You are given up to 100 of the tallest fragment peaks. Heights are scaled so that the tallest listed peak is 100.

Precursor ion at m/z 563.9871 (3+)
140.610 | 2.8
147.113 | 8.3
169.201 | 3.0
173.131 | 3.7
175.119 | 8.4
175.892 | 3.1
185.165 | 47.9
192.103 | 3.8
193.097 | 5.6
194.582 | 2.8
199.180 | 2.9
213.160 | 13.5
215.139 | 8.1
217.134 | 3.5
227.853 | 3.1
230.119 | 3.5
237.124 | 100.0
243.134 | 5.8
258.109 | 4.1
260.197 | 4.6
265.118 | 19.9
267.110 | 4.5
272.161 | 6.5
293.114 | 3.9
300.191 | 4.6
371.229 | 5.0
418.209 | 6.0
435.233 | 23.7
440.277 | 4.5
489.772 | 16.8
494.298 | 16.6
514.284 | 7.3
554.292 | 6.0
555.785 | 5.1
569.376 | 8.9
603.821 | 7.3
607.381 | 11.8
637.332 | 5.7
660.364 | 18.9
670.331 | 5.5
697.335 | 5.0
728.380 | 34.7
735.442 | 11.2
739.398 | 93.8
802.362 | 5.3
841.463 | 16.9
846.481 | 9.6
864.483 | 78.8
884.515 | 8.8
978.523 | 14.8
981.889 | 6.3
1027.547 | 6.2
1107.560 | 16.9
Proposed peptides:
1) VISALVEHLGHVPYR (99%)
Elemental formula: C78H124N22O20; Error: +1.9 ppm; Explained intensity: 47%; Bonds covered: 10 of 14; Neutral mass: 1688.939 Da; Residues whose order the peaks leave open: V1-I2, G10-V12, P13-Y14
Labelled peaks: 175.119 -> y_1 | 185.165 -> a_2 | 213.160 -> b_2 | 267.110 -> int(EH) | 272.161 -> int(ISA) | 300.191 -> b_3 | 371.229 -> b_4 | 418.209 -> y_3-NH3 | 435.233 -> y_3 | 489.772 -> y_8++ | 554.292 -> y_9++ | 603.821 -> y_10++ | 660.364 -> y_11++ | 728.380 -> y_6 | 739.398 -> y_13++ | 841.463 -> y_7 | 978.523 -> y_8 | 1107.560 -> y_9
Probable co-eluting peptide: TYEQLSFLK (2+, m/z 564.80): 147.113 -> y_1 | 260.197 -> y_2 | 265.118 -> b_2 | 494.298 -> y_4 | 607.381 -> y_5 | 735.442 -> y_6 | 864.483 -> y_7 | 1027.547 -> y_8

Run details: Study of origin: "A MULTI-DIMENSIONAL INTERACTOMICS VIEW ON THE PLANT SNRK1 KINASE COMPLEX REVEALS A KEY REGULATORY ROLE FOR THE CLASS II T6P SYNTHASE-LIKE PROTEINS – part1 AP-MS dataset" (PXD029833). Species of origin: Arabidopsis thaliana. The peptides come from proteins digested with trypsin.